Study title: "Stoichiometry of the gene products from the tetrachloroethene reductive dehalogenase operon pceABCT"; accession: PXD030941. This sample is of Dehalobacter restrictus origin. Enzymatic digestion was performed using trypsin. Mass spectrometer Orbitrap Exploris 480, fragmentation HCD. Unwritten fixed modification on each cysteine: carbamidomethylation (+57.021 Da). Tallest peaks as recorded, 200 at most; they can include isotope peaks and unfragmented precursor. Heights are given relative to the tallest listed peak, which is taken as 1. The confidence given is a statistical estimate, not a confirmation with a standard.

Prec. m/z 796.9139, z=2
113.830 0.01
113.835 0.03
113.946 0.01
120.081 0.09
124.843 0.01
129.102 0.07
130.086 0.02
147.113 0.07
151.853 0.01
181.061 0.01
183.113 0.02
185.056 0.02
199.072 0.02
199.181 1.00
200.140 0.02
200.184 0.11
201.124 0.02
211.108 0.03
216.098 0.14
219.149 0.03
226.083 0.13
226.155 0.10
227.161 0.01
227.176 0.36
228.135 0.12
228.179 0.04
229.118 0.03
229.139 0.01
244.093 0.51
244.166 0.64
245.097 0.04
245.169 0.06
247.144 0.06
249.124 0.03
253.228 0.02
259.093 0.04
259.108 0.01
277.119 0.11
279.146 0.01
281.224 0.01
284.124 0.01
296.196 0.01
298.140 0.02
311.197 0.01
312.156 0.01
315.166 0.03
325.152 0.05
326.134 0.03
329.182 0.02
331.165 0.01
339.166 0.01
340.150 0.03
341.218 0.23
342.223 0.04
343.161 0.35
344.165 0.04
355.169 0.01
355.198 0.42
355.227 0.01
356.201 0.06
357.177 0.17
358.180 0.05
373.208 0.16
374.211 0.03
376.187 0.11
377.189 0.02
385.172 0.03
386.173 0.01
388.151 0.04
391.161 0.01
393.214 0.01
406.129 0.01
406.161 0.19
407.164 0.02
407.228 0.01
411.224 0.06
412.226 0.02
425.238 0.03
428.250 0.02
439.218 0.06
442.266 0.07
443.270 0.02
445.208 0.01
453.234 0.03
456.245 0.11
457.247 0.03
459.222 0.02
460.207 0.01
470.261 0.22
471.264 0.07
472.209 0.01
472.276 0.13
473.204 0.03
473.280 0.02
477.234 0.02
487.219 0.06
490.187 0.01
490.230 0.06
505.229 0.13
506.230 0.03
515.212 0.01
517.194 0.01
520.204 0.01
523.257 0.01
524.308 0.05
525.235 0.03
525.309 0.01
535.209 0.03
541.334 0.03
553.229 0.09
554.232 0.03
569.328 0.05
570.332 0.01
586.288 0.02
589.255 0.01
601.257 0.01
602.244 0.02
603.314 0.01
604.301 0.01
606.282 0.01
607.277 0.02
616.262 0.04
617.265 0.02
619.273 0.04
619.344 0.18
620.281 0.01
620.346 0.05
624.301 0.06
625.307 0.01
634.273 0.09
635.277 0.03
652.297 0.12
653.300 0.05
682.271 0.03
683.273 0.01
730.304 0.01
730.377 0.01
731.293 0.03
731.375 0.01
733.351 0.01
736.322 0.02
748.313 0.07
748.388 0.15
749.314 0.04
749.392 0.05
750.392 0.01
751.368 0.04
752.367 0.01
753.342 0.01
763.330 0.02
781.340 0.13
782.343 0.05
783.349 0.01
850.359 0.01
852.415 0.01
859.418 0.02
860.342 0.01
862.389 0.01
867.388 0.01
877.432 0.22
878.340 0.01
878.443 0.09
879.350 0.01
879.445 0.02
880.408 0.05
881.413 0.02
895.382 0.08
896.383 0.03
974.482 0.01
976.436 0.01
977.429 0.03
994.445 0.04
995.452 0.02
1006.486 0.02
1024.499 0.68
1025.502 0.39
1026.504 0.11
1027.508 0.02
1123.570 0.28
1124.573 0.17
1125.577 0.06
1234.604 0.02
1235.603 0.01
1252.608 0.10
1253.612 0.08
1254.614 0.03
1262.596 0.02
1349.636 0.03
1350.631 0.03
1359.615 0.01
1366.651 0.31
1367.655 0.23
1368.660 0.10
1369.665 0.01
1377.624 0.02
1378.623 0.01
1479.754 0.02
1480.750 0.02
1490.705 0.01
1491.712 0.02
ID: IINEVFEEFVEPK
Estimated confidence: almost certain, 99%
Lower-ranked matches: -
Mass error: -0.1 ppm | Protein: Lysine--tRNA ligase (lysS, A0A857DGK2) | Residues: 354-366 | Organism: Dehalobacter restrictus | Order not fixed by the main ion series: none
Assignments:
120.081,F immonium
129.102,y1-H2O
130.086,y1-NH3
147.113,y1
199.181,a2
200.140,IN-CO internal
200.184,a2 13C
201.124,EV-CO internal
211.108,EV-H2O internal
216.098,NE-CO internal
219.149,VF-CO internal
226.083,NE-H2O internal
226.155,y2-H2O
227.161,y2-H2O 13C
227.176,b2
228.135,IN internal
228.179,b2 13C
229.118,EV internal
229.139,IN internal 13C
244.093,NE internal
244.166,y2
245.097,NE internal 13C
245.169,y2 13C
247.144,VF internal
249.124,FE-CO internal
259.093,EE internal
259.108,FE-H2O internal
277.119,FE internal
325.152,NEV-H2O internal
339.166,INE-H2O internal
341.218,b3
342.223,b3 13C
343.161,NEV internal
344.165,NEV internal 13C
355.198,y3-H2O
356.201,y3-H2O 13C
357.177,INE internal
358.180,INE internal 13C
373.208,y3
374.211,y3 13C
376.187,EVF internal
377.189,EVF internal 13C
388.151,FEE-H2O internal
406.161,FEE internal
407.164,FEE internal 13C
439.218,y7^2
442.266,a4
443.270,a4 13C
453.234,b4-NH3
456.245,INEV internal
457.247,INEV internal 13C
470.261,b4
471.264,b4 13C
472.276,y4
473.280,y4 13C
490.230,NEVF internal
505.229,EVFE internal
506.230,EVFE internal 13C
541.334,a5
553.229,FEEF internal
554.232,FEEF internal 13C
569.328,b5
570.332,b5 13C
619.344,y5
620.346,y5 13C
730.377,y6-H2O
731.375,y6-H2O 13C
748.388,y6
749.392,y6 13C
750.392,y6 13C2
859.418,y7-H2O
877.432,y7
878.443,y7 13C
879.445,y7 13C2
974.482,b8
1006.486,y8-H2O
1024.499,y8
1025.502,y8 13C
1026.504,y8 13C2
1027.508,y8 13C3
1123.570,y9
1124.573,y9 13C
1125.577,y9 13C2
1234.604,y10-H2O
1235.603,y10-H2O 13C
1252.608,y10
1253.612,y10 13C
1254.614,y10 13C2
1366.651,y11
1367.655,y11 13C
1368.660,y11 13C2
1369.665,y11 13C3